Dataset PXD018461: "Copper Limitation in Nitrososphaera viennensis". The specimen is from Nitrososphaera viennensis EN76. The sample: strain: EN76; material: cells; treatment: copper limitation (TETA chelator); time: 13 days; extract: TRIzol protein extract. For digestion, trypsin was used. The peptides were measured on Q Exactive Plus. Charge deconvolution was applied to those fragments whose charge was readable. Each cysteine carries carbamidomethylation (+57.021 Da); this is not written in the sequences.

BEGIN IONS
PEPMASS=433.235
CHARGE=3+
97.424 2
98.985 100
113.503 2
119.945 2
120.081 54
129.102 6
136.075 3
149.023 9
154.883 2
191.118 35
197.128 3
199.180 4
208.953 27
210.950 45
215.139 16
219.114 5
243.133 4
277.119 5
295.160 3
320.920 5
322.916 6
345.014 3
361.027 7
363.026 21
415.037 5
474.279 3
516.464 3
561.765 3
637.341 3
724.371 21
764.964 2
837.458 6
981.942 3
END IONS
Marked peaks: imm F = 120.081 | y1-H2O = 129.102 | imm Y = 136.075 | a2 = 191.118 | b2 = 219.114 | y4 = 474.279 | y5 = 637.341 | y6 = 724.371 | y7 = 837.458
Possible peptides:
* AFEILSYNGRK - 99%
Modified residues: none; Calculated mass: 1296.6826 Da; Explained intensity: 32%; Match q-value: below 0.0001; Source protein: Geranylgeranyl pyrophosphate synthase (gds, A0A060HP95); Residues: 119-129; Measured neutral mass: 1296.683 Da